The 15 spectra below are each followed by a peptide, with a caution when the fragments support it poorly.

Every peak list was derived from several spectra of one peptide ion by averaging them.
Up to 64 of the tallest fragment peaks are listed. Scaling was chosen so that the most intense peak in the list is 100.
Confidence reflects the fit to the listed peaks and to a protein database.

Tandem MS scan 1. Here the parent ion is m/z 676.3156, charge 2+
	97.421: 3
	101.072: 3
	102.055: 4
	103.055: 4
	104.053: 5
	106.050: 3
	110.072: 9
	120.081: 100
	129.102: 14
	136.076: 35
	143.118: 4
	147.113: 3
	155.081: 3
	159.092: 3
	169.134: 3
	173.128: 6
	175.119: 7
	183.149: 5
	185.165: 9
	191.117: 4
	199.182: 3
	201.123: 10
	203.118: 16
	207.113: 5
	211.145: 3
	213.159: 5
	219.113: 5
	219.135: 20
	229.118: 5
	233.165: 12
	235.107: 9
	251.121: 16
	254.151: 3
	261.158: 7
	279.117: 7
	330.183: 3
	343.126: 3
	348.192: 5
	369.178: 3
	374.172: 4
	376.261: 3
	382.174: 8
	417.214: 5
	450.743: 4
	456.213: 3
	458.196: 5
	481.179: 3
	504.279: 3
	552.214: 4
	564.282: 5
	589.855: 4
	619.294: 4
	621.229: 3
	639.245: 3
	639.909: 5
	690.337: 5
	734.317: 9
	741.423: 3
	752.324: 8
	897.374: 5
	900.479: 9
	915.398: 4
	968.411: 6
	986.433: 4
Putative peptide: FMSDASIYAFLS - high
Mods: none | Intensity explained: 62% | Backbone bonds with an ion: 9 of 11
Annotated peaks: [(104.053, "M immonium"), (106.050, "y1"), (120.081, "F immonium"), (136.076, "Y immonium"), (191.117, "int AF-CO"), (201.123, "y2-H2O"), (207.113, "int YA-CO"), (219.113, "int AF"), (219.135, "y2"), (233.165, "int FL-CO"), (235.107, "int YA"), (251.121, "a2"), (261.158, "int FL"), (279.117, "b2"), (348.192, "y3-H2O"), (382.174, "int YAF"), (481.179, "b4"), (552.214, "b5"), (621.229, "b6-H2O"), (639.245, "b6"), (734.317, "b7-H2O"), (752.324, "b7"), (897.374, "b8-H2O"), (915.398, "b8"), (968.411, "b9-H2O"), (986.433, "b9")]

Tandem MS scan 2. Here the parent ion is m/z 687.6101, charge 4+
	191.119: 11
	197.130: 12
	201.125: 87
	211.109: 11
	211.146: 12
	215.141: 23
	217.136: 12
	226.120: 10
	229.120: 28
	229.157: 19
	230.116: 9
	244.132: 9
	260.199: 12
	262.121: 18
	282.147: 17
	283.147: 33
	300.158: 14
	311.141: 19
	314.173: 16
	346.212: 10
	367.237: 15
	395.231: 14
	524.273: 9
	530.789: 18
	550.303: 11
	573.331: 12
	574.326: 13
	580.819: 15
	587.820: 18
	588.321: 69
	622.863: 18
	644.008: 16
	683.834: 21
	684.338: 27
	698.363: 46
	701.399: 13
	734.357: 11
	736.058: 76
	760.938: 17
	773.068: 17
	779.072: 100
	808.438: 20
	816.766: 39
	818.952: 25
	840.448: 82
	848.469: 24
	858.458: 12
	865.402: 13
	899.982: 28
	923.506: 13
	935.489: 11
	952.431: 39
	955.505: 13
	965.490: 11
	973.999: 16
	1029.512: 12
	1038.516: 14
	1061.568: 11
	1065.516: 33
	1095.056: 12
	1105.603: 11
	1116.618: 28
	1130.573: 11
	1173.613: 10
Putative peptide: EVALELYVDRGNLDRAPWAMTSLK - fairly high
Mods: none | Intensity explained: 42% | Backbone bonds with an ion: 9 of 23
Annotated peaks: [(201.125, "a2"), (211.109, "b2-H2O"), (229.120, "b2"), (260.199, "y2"), (282.147, "b3-H2O"), (300.158, "b3"), (314.173, "int ALE"), (395.231, "b4-H2O"), (524.273, "b5-H2O"), (580.819, "y10++"), (644.008, "y17+++"), (698.363, "y18+++"), (736.058, "y19+++"), (779.072, "y20+++"), (816.766, "y21+++"), (840.448, "y22+++"), (858.458, "y15++")]

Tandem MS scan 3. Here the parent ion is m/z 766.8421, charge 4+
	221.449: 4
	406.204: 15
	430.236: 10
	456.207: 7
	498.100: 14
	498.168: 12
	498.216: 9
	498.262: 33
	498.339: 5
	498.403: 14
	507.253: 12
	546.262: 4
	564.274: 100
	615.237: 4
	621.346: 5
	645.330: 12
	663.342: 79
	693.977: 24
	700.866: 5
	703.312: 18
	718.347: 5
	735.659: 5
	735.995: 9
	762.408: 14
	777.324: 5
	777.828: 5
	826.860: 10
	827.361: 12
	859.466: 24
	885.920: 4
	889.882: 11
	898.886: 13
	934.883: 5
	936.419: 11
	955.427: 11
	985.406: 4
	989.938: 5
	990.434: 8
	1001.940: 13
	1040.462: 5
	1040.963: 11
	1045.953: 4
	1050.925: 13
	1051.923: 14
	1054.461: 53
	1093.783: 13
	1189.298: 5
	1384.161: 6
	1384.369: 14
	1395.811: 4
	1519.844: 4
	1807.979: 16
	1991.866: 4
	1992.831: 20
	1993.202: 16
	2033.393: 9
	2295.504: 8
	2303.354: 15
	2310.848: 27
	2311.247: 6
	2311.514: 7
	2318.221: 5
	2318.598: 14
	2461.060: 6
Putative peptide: GEAHDQEFTIHC(cam)QVSGLS(ph)EPVVGTGSSR - fairly high or GEAHDQEFTIHC(cam)QVS(ph)GLSEPVVGTGSSR - very low
Mods: carbamidomethylation on C12 and phosphorylation on S18 | Intensity explained: 48% | Backbone bonds with an ion: 11 of 27
Annotated peaks, assuming the first: [(406.204, "y4"), (430.236, "y9++"), (507.253, "y5"), (546.262, "y6-H2O"), (564.274, "y6"), (645.330, "y7-H2O"), (663.342, "y7"), (762.408, "y8"), (777.324, "b13++"), (777.828, "b13++ isotope"), (826.860, "b14++"), (827.361, "b14++ isotope"), (859.466, "y9"), (889.882, "b16-H2O++"), (898.886, "b16++"), (936.419, "y25+++"), (955.427, "b17++"), (989.938, "b18-H3PO4++"), (990.434, "b18-H3PO4++ isotope"), (1054.461, "b19-H3PO4++")]

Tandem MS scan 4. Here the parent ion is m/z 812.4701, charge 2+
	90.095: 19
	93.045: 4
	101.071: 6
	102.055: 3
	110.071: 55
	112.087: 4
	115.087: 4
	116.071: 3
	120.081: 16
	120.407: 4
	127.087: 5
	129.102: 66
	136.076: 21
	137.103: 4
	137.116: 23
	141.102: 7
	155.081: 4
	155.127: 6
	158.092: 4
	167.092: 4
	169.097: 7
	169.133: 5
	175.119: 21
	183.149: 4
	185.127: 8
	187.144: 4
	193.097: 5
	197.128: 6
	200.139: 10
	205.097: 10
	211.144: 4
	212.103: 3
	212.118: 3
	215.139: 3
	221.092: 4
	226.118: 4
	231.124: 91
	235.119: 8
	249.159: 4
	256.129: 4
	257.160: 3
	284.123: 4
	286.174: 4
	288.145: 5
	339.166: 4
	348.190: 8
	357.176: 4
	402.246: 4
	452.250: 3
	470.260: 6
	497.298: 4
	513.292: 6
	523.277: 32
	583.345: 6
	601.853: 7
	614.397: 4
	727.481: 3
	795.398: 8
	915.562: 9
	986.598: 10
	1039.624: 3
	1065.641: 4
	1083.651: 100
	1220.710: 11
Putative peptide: FGAKHPASTLLVAGVR - high
Mods: none | Intensity explained: 50% | Backbone bonds with an ion: 9 of 15
Annotated peaks: [(110.071, "H immonium"), (112.087, "R-NH3 immonium"), (120.081, "F immonium"), (141.102, "int PA-CO"), (158.092, "y1-NH3"), (169.097, "int PA"), (175.119, "y1"), (187.144, "int TL-CO"), (197.128, "int TL-H2O"), (200.139, "int AK"), (205.097, "b2"), (215.139, "int TL"), (235.119, "int HP"), (256.129, "int PAS"), (257.160, "y2-NH3"), (357.176, "int PAST"), (402.246, "y4"), (470.260, "int PASTL"), (523.277, "b5-H2O"), (583.345, "int PASTLL"), (601.853, "y12-H2O++"), (614.397, "y6"), (727.481, "y7"), (915.562, "y9"), (986.598, "y10"), (1065.641, "y11-H2O"), (1083.651, "y11"), (1220.710, "y12")]

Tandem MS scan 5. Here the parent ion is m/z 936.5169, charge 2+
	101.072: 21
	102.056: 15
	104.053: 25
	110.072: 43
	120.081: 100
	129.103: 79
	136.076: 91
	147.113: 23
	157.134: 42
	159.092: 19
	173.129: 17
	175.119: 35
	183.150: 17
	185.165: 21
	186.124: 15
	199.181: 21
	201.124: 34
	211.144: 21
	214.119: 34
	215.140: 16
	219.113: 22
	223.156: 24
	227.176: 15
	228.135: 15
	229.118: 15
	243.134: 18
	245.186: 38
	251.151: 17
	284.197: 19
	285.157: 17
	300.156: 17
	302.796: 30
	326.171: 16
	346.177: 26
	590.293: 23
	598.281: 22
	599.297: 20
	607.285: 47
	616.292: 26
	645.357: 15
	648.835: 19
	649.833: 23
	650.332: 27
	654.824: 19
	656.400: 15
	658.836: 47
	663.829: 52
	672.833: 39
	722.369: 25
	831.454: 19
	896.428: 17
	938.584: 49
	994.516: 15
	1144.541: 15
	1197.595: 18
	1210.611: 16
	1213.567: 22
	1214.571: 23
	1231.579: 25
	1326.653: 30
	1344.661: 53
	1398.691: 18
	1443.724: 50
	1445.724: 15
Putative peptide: FAGSPLGHEFTSLVLALL - fairly high
Mods: none | Intensity explained: 38% | Backbone bonds with an ion: 7 of 17
Annotated peaks: [(102.056, "E immonium"), (110.072, "H immonium"), (120.081, "F immonium"), (219.113, "b2"), (227.176, "y2-H2O"), (245.186, "y2"), (284.197, "int VLA"), (607.285, "b12-H2O++"), (616.292, "b12++"), (663.829, "b13-H2O++"), (672.833, "b13++"), (722.369, "b14++"), (896.428, "b9"), (1144.541, "b11"), (1213.567, "b12-H2O"), (1214.571, "b12-H2O isotope"), (1231.579, "b12"), (1326.653, "b13-H2O"), (1344.661, "b13"), (1443.724, "b14")]

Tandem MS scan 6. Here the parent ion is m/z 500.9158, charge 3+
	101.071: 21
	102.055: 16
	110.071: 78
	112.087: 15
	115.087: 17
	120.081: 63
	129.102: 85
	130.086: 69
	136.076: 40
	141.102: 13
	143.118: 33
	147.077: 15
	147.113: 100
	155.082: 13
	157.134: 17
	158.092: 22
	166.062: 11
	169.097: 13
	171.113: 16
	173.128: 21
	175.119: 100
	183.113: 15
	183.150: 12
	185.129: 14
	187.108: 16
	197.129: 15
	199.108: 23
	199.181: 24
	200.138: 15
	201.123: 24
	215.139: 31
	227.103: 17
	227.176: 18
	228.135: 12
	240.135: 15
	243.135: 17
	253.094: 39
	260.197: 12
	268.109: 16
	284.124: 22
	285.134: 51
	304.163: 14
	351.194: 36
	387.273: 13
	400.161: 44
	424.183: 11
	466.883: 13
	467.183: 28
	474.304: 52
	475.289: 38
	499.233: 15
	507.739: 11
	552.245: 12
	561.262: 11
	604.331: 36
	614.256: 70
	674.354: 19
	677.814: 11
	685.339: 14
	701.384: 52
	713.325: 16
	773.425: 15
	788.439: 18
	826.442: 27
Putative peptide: FHDVDVSPEGASLK - high
Mods: none | Intensity explained: 56% | Backbone bonds with an ion: 10 of 13
Annotated peaks: [(102.055, "E immonium"), (110.071, "H immonium"), (120.081, "F immonium"), (129.102, "y1-H2O"), (130.086, "y1-NH3"), (147.113, "y1"), (169.097, "int VS-H2O"), (187.108, "int VS"), (199.108, "int PE-CO"), (201.123, "y4-NH3++"), (227.103, "int PE"), (253.094, "int HD"), (260.197, "y2"), (284.124, "int PEG"), (285.134, "b2"), (351.194, "y7++"), (400.161, "b3"), (467.183, "int HDVD"), (475.289, "y5"), (499.233, "b4"), (604.331, "y6"), (614.256, "b5"), (677.814, "b13++"), (685.339, "a6"), (701.384, "y7"), (713.325, "b6")]

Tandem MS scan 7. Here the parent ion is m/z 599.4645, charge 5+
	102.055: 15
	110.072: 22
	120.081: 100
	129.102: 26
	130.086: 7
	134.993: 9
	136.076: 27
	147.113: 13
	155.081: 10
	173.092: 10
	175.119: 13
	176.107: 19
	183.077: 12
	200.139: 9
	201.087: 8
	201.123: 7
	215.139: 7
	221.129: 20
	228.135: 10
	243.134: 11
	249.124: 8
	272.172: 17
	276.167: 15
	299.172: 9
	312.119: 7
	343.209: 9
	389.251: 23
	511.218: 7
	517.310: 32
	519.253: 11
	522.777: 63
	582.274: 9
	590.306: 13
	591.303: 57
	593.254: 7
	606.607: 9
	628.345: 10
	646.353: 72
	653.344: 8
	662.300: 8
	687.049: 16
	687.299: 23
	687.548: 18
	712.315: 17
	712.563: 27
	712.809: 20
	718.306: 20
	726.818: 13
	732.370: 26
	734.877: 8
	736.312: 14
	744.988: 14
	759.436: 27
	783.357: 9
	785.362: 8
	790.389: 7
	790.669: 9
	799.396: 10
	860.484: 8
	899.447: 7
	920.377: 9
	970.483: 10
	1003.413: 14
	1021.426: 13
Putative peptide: FTDIFHGADGDDHIEGNDGNDRLYGDK - fairly high
Mods: none | Intensity explained: 30% | Backbone bonds with an ion: 9 of 26
Annotated peaks: [(102.055, "E immonium"), (110.072, "H immonium"), (120.081, "F immonium"), (129.102, "y1-H2O"), (130.086, "y1-NH3"), (136.076, "Y immonium"), (147.113, "y1"), (221.129, "a2"), (249.124, "b2"), (519.253, "y9++"), (606.607, "y16+++"), (662.300, "y12++"), (718.306, "y13-NH3++"), (726.818, "y13++"), (744.988, "y21+++"), (783.357, "y14++"), (790.669, "y22+++")]

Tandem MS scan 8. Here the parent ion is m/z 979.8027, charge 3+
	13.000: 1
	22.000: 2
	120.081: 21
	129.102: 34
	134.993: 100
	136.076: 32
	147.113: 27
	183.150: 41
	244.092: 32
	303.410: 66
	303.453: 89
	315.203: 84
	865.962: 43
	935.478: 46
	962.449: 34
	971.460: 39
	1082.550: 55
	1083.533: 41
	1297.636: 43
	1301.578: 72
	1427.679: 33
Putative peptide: GDALEMLDREGNPIESQFNYTLEPAK - fairly high
Mods: none | Intensity explained: 48% | Backbone bonds with an ion: 7 of 25
Annotated peaks: [(120.081, "F immonium"), (129.102, "y1-H2O"), (136.076, "Y immonium"), (147.113, "y1"), (244.092, "b3"), (315.203, "y3"), (935.478, "y8"), (1082.550, "y9"), (1297.636, "y11"), (1301.578, "b12")]

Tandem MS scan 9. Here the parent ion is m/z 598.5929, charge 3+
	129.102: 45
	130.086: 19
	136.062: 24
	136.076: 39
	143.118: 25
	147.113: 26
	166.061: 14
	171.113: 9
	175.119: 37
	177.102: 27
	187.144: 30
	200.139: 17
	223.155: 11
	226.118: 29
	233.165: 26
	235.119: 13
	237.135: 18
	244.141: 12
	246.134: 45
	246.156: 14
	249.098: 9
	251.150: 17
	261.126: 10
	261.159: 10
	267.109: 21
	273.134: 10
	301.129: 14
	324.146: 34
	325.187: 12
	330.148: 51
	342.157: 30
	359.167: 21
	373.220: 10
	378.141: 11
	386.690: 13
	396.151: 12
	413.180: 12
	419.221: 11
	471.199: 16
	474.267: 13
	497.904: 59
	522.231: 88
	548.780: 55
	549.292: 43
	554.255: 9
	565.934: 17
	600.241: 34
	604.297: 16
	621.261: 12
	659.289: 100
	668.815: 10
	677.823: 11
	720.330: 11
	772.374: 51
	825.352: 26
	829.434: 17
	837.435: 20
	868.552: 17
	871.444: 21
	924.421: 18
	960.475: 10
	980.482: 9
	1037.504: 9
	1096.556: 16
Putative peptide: GFHEEPQVLHYDS(ph)R - high
Mods: phosphorylation on S13 | Intensity explained: 59% | Backbone bonds with an ion: 7 of 13
Annotated peaks: [(136.076, "Y immonium"), (175.119, "y1"), (177.102, "a2"), (223.155, "int LH-CO"), (226.118, "int PQ"), (244.141, "y2-H3PO4"), (249.098, "int HE-H2O"), (251.150, "int LH"), (267.109, "int HE"), (273.134, "int HY-CO"), (301.129, "int HY"), (324.146, "b3-H2O"), (325.187, "int PQV"), (330.148, "y5-H3PO4++"), (342.157, "b3"), (359.167, "y3-H3PO4"), (378.141, "int HEE-H2O"), (386.690, "y6-H3PO4++"), (396.151, "int HEE"), (413.180, "b7++"), (471.199, "b4"), (522.231, "y4-H3PO4"), (548.780, "y9-H3PO4++"), (565.934, "precursor-H3PO4+++"), (600.241, "b5"), (659.289, "y5-H3PO4"), (677.823, "y11-H3PO4++"), (772.374, "y6-H3PO4"), (825.352, "b7"), (871.444, "y7-H3PO4"), (924.421, "b8"), (1037.504, "b9"), (1096.556, "y9-H3PO4")]

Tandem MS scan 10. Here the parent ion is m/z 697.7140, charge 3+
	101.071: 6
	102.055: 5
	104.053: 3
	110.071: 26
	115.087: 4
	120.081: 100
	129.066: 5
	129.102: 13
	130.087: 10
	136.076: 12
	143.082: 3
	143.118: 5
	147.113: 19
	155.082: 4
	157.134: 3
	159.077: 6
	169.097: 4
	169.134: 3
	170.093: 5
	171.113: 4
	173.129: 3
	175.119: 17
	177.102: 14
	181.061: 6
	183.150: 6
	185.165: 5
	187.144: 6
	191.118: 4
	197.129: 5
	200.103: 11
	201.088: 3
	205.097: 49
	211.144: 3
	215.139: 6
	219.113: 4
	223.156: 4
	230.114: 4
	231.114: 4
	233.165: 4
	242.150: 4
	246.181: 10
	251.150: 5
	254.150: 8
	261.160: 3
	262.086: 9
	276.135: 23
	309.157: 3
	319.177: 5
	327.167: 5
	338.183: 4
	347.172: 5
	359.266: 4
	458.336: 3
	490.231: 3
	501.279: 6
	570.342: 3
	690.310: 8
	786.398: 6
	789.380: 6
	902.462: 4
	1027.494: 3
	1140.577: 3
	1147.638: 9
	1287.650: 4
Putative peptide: FGAAFLSLHPTQYAEVLVK - fairly high
Mods: none | Intensity explained: 72% | Backbone bonds with an ion: 8 of 18
Annotated peaks: [(101.071, "Q immonium"), (102.055, "E immonium"), (110.071, "H immonium"), (115.087, "int AA-CO"), (120.081, "F immonium"), (129.066, "int GA"), (129.102, "y1-H2O"), (130.087, "y1-NH3"), (136.076, "Y immonium"), (143.082, "int AA"), (147.113, "y1"), (177.102, "a2"), (191.118, "int AF-CO"), (200.103, "int GAA"), (201.088, "int AE"), (205.097, "b2"), (219.113, "int AF"), (223.156, "int LH-CO"), (230.114, "int TQ"), (233.165, "int FL-CO"), (246.181, "y2"), (251.150, "int LH"), (261.160, "int FL"), (276.135, "b3"), (309.157, "int PTQ-H2O"), (319.177, "a4"), (327.167, "int PTQ"), (338.183, "int SLH"), (347.172, "b4"), (359.266, "y3"), (458.336, "y4"), (490.231, "int PTQY"), (690.310, "int PTQYAE"), (1147.638, "y10")]

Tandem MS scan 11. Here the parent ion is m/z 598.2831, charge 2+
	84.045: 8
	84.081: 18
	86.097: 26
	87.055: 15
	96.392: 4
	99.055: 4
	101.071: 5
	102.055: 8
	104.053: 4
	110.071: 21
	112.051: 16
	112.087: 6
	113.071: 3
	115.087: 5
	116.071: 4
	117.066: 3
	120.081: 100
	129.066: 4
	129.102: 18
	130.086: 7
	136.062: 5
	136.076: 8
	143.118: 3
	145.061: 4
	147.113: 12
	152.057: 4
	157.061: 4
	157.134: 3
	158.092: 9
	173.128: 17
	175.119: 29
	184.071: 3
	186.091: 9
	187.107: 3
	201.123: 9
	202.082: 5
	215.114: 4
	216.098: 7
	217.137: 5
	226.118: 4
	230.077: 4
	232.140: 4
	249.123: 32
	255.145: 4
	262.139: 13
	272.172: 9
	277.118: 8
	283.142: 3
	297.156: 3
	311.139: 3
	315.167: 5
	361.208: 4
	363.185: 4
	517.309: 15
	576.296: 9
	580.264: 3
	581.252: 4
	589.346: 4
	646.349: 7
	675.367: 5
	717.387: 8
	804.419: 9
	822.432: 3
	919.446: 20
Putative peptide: FEN(deam)SAEGTLAR - high
Mods: deamidation on N3 | Intensity explained: 48% | Backbone bonds with an ion: 6 of 10
Annotated peaks: [(84.045, "E-H2O immonium"), (86.097, "L/I immonium"), (102.055, "E immonium"), (112.087, "R-NH3 immonium"), (120.081, "F immonium"), (158.092, "y1-NH3"), (175.119, "y1"), (249.123, "a2"), (277.118, "b2"), (315.167, "y6-NH3++"), (517.309, "y5"), (646.349, "y6"), (717.387, "y7"), (804.419, "y8"), (919.446, "y9")]

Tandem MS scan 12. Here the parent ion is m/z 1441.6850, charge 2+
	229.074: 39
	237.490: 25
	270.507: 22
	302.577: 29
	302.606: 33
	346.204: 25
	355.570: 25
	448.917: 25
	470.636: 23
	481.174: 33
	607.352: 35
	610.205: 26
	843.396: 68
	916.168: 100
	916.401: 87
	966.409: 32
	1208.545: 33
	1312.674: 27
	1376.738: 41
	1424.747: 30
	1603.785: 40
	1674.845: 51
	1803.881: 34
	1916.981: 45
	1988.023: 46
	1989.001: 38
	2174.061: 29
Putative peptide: FGEM(ox)EVWALEAYGAAYTLQEM(ox)LTVK - fairly high
Mods: oxidation on M4 and oxidation on M21 | Intensity explained: 49% | Backbone bonds with an ion: 10 of 24
Annotated peaks: [(481.174, "b4"), (607.352, "y5"), (610.205, "b5"), (966.409, "b8"), (1208.545, "b10"), (1312.674, "y11"), (1376.738, "y13-CH4SO"), (1603.785, "y14"), (1674.845, "y15"), (1803.881, "y16"), (1916.981, "y17"), (1988.023, "y18"), (1989.001, "y18 isotope"), (2174.061, "y19")]

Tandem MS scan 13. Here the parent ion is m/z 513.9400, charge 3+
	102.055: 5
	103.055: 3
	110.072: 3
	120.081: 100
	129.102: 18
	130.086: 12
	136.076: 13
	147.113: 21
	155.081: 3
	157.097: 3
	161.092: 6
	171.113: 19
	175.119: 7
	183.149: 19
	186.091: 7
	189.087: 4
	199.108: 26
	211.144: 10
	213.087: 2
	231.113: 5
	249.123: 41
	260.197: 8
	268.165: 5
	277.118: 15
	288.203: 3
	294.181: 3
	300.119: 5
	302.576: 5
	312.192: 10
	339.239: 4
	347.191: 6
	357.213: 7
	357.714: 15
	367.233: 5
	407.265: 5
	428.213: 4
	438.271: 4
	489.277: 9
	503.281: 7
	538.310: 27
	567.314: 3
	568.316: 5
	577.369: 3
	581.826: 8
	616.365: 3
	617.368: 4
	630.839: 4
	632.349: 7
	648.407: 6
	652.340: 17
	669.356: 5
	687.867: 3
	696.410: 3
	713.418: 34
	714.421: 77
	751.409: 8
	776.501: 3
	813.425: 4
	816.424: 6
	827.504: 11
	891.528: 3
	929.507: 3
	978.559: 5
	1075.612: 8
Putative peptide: FETSPSDKAAVFIK - high
Mods: none | Intensity explained: 43% | Backbone bonds with an ion: 11 of 13
Annotated peaks: [(102.055, "E immonium"), (120.081, "F immonium"), (129.102, "y1-H2O"), (130.086, "y1-NH3"), (147.113, "y1"), (249.123, "a2"), (260.197, "y2"), (277.118, "b2"), (300.119, "int PSD"), (407.265, "y3"), (428.213, "int PSDK"), (538.310, "y10++"), (577.369, "y5"), (581.826, "y11++"), (632.349, "y12++"), (648.407, "y6"), (687.867, "y13-H2O++"), (776.501, "y7"), (891.528, "y8"), (978.559, "y9"), (1075.612, "y10")]

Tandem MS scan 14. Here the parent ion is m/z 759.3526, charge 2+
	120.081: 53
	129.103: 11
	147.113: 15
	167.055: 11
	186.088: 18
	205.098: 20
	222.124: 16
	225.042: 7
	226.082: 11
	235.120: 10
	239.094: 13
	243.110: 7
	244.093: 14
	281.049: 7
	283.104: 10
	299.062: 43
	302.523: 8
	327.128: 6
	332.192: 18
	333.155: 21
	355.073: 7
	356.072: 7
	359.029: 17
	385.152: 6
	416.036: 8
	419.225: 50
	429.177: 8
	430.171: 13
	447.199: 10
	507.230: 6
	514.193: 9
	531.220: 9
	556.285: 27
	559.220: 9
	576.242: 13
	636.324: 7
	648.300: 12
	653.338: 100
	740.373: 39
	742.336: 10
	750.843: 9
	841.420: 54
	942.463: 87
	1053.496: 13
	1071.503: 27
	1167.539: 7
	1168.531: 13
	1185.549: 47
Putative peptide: FGQNETTSPHSGQK - high
Mods: none | Intensity explained: 77% | Backbone bonds with an ion: 11 of 13
Annotated peaks: [(120.081, "F immonium"), (129.103, "y1-H2O"), (147.113, "y1"), (186.088, "int GQ"), (205.098, "b2"), (226.082, "int NE-H2O"), (235.120, "int PH"), (243.110, "int QN"), (244.093, "int NE"), (332.192, "y3"), (333.155, "b3"), (419.225, "y4"), (429.177, "int GQNE"), (430.171, "b4-NH3"), (447.199, "b4"), (507.230, "int PHSGQ"), (556.285, "y5"), (559.220, "b5-NH3"), (576.242, "b5"), (648.300, "y12-H2O++"), (653.338, "y6"), (740.373, "y7"), (750.843, "precursor-NH3++"), (841.420, "y8"), (942.463, "y9"), (1053.496, "y10-H2O"), (1071.503, "y10"), (1167.539, "y11-H2O"), (1185.549, "y11")]

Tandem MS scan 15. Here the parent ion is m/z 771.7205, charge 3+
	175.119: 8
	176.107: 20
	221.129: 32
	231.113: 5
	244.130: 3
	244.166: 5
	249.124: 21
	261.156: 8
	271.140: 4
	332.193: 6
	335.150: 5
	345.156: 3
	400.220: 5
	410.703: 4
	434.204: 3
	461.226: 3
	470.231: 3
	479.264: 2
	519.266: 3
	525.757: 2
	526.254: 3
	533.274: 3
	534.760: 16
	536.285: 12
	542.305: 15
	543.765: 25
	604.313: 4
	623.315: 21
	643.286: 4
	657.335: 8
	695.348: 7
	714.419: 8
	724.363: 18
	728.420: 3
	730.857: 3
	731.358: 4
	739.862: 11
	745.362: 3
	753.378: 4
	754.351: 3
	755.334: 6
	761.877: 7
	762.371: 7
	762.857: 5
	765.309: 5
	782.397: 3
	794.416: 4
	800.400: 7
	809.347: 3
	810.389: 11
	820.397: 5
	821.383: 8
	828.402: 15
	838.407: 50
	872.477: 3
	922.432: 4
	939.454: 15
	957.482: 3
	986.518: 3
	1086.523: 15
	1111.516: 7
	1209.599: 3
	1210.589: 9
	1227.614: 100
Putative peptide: ETRN(deam)ATPITNKFTNTSGFANK - medium or ETRNATPITN(deam)KFTNTSGFANK - very low
Annotated peaks, assuming the first: [(221.129, "int FT-CO"), (231.113, "int FT-H2O"), (244.130, "y2-NH3"), (249.124, "int FT"), (261.156, "y2"), (332.193, "y3"), (410.703, "y8-H2O++"), (461.226, "y9-H2O++"), (470.231, "y9++"), (479.264, "y4"), (534.760, "y10-H2O++"), (536.285, "y5"), (543.765, "y10++"), (623.315, "y6"), (724.363, "y7"), (821.383, "y8-NH3"), (838.407, "y8"), (922.432, "y9-NH3"), (939.454, "y9"), (1086.523, "y10")]

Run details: This sample is of Escherichia coli origin. Method used for fragmentation: HCD.